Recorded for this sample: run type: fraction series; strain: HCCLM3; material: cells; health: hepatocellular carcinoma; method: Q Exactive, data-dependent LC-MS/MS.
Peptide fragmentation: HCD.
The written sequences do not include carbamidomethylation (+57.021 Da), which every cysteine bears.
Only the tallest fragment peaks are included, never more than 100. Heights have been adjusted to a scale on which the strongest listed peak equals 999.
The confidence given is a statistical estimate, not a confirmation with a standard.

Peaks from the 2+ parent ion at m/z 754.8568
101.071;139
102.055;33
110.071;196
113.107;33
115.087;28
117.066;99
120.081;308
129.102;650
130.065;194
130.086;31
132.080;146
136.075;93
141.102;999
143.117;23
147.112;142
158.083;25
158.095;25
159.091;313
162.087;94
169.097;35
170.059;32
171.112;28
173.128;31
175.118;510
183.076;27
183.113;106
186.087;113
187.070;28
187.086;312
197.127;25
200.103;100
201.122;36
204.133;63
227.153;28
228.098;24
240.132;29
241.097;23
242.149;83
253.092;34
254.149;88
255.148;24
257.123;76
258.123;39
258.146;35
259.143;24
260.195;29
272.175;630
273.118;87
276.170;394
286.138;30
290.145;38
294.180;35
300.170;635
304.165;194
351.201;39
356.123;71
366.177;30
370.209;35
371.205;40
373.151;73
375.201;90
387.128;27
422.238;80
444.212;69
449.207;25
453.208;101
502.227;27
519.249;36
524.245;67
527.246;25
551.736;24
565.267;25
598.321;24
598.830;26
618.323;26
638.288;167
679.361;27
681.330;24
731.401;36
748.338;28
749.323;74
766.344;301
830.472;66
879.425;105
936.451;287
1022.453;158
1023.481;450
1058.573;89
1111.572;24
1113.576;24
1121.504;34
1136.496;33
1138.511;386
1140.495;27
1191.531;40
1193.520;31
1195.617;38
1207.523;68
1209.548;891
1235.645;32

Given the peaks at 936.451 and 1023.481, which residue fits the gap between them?
The peaks are 87.030 apart, matching serine (S) with residue mass 87.032.

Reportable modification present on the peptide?
The answer is no.

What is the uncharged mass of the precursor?
The neutral mass is 1507.699 Da, from (m/z − 1.00728) × 2.

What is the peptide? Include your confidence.
* LWADSGIQNAYDR (near certain)

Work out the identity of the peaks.
101.071 Imm-Q, 136.075 Imm-Y, 143.117 int GI-CO, 158.095 y1-NH3+, 159.091 Imm-W, 171.112 int GI, 175.118 y1+, 186.087 int NA, 187.070 int AD, 240.132 int SGI-H2O, 242.149 int IQ, 258.123 int WA, 258.146 int SGI, 272.175 a2+, 273.118 y2-NH3+, 290.145 y2+, 300.170 b2+, 371.205 b3+, 373.151 int WAD, 453.208 y3+, 524.245 y4+, 638.288 y5+, 748.338 y6-H2O+, 749.323 y6-NH3+, 766.344 y6+, 879.425 y7+, 936.451 y8+, 1023.481 y9+, 1138.511 y10+, 1191.531 y11-H2O+, 1209.548 y11+